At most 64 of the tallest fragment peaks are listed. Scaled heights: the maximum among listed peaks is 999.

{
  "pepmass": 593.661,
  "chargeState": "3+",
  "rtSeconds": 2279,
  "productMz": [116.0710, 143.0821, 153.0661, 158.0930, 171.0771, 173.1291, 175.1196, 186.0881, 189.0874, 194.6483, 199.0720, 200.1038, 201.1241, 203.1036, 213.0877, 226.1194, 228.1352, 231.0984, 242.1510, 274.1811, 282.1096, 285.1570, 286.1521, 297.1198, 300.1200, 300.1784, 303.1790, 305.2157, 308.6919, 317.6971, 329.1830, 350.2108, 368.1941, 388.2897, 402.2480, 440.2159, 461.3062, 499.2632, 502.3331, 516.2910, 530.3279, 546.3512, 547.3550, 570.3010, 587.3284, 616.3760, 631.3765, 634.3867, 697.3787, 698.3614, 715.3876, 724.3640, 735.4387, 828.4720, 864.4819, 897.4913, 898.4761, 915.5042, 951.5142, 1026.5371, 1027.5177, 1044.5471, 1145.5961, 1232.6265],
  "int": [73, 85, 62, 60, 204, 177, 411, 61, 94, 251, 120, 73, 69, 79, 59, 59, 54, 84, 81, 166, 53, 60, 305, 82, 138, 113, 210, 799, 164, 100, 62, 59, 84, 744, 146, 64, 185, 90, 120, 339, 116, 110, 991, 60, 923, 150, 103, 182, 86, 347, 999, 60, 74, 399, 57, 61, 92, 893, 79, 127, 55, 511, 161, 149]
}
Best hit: NK[TMTpro]STESLQANVQR
Assignment confidence: confident, 99%
Mods: a TMTpro tag on K2
Matched intensity: 80%
Taxon: Mus musculus
Order taken from the database: N1-K2
Fragment assignments: 715.3876 -> y_6, 547.3550 -> b_2, 587.3284 -> y_5, 915.5042 -> y_8, 305.2157 -> whole tag, 1044.5471 -> y_9, 175.1196 -> y_1, 828.4720 -> y_7, 698.3614 -> y_6-NH3, 516.2910 -> y_4, 286.1521 -> y_2-NH3, 303.1790 -> y_2, 171.0771 -> int ST-H2O, 634.3867 -> b_3, 173.1291 -> int SL-CO, 274.1811 -> b_2^2, 308.6919 -> b_3-H2O^2, 1145.5961 -> y_10, 616.3760 -> b_3-H2O, 1232.6265 -> y_11, 402.2480 -> y_3, 1026.5371 -> y_9-H2O, 530.3279 -> b_2-NH3, 317.6971 -> b_3^2, 189.0874 -> int ST, 898.4761 -> y_8-NH3, 499.2632 -> y_4-NH3, 231.0984 -> int TE, 242.1510 -> int LQ, 951.5142 -> b_6, 203.1036 -> int TE-CO, 735.4387 -> b_4, 200.1038 -> int QA, 201.1241 -> int SL, 329.1830 -> int SLQ, 897.4913 -> y_8-H2O, 186.0881 -> int AN, 570.3010 -> y_5-NH3, 158.0930 -> y_1-NH3, 285.1570 -> int ANV, 213.0877 -> int TE-H2O, 864.4819 -> b_5, 1027.5177 -> y_9-NH3, 228.1352 -> int VQ

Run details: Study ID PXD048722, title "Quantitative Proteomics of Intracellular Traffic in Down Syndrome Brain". The sample was prepared from Mus musculus. The sample: strain: Ts65Dn x B6C3F1 offspring; material: cerebral cortex synaptic fraction; extract: Triton-insoluble synaptic fraction. The sample was digested using trypsin. MS/MS acquired on Orbitrap Fusion.